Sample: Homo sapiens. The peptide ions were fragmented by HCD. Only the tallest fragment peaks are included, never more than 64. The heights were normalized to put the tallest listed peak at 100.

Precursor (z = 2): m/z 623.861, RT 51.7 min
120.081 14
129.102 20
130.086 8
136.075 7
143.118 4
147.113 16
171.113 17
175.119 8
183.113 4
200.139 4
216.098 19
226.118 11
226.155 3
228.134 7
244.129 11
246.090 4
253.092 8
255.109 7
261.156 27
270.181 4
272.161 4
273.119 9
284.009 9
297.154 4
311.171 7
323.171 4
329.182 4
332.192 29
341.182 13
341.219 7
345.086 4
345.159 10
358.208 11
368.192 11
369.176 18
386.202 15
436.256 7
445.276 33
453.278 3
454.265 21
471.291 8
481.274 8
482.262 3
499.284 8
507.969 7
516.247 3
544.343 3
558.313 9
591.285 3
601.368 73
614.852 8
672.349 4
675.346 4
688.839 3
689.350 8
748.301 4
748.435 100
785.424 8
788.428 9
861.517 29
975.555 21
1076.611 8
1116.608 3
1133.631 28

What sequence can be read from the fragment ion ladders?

The precursor's neutral mass is 1245.707 Da, given m/z 623.861 and charge 2+.

Series: y; read from: C-terminus; start: water plus a proton (19.018):
y1 147.113: +128.095 = K
y2 261.156: +114.043 = N
y3 332.192: +71.036 = A
y4 445.276: +113.084 = L/I
y5 544.343: +99.067 = V
y6 601.368: +57.025 = G
y7 748.435: +147.067 = F
y8 861.517: +113.082 = L/I
y9 975.555: +114.038 = N
y10 1076.611: +101.056 = T
y11 1133.631: +57.020 = G
The whole peptide (MH+) lies 113.08 above the last y ion, matching L/I

b series, read from the N-terminus, starting from a proton (1.007):
b2 171.113: +170.106 = a gap, perhaps A + V, or G + L/I
b3 272.161: +101.048 = T
b4 386.202: +114.041 = N
b5 499.284: +113.082 = L/I

Calculated mass 1245.708 Da; matched peptide IGTNLFGVLANK. These steps cannot tell L from I.

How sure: 0.99
Annotation: F immonium (120.081); y1-H2O (129.102); y1-NH3 (130.086); a2 (143.118); y1 (147.113); b2 (171.113); internal NL-CO (200.139); internal TN (216.098); internal NL (228.134); y2-NH3 (244.129); internal GTN-H2O (255.109); y2 (261.156); internal GVL (270.181); b3 (272.161); internal GTN (273.119); internal TNL-H2O (311.171); internal TNL (329.182); y3 (332.192); internal GVLA (341.219); a4 (358.208); b4-H2O (368.192); b4-NH3 (369.176); b4 (386.202); y4 (445.276); a5 (471.291); b5-H2O (481.274); b5-NH3 (482.262); b5 (499.284); y5 (544.343); y11-H2O^2 (558.313); y6 (601.368); precursor-H2O^2 (614.852); y7 (748.435); b8-NH3 (785.424); y8 (861.517); y9 (975.555); y10 (1076.611); y11-NH3 (1116.608); y11 (1133.631)